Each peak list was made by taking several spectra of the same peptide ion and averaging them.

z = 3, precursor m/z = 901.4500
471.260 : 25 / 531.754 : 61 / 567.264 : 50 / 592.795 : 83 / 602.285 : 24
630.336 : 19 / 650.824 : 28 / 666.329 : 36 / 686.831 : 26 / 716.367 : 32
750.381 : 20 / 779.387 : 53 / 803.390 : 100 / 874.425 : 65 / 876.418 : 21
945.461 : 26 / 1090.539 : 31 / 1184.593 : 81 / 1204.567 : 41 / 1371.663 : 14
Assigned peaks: y4 471.260, y13²⁺ 592.795, y14²⁺ 666.329, y7 716.367, y16²⁺ 750.381, y8 803.390, y9 874.425, y10 945.461, y13 1184.593, b15 1371.663
Top candidate: PAAPC(+57.02)PLAPDAAAPAFPAAAASSSAQAPR
Assignment confidence: 0.90
Modifications: carbamidomethylation on C5
Monoisotopic mass: 2701.3282 Da

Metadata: The sample is from Zea mays. Fragmentation type: CID.